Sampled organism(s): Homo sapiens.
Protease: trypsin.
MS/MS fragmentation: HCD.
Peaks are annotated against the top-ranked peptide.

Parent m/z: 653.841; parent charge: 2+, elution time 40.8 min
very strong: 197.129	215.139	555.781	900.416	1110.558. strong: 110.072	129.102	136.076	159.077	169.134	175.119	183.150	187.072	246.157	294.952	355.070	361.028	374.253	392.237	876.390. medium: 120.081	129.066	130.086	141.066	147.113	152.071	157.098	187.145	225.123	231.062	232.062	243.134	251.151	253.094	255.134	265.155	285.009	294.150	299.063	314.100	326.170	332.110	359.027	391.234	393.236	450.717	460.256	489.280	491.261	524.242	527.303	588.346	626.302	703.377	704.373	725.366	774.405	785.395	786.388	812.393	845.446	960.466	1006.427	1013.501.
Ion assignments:
y(1) 175.119
y(4) 527.303
y(6) 785.395
y(7) 900.416
y(7)(2+) 450.717
y(8) 1013.501
y(9) 1110.558
y(9)(2+) 555.781
b(2) 197.129
a(2) 169.134
internal PLD 326.170
immonium H 110.072
Proposed sequence: PVPLDEESHKR, probability 0.99
Chemical formula: C56H91N17O19
Matched intensity: 34%
Backbone bonds with an ion: 6 of 10
Protein: Pleiotropic regulator 1 (PLRG1, O43660)
Residues: 32-42
Measured neutral mass: 1305.667 Da
Residues the ladder does not order: P1-V2, S8-K10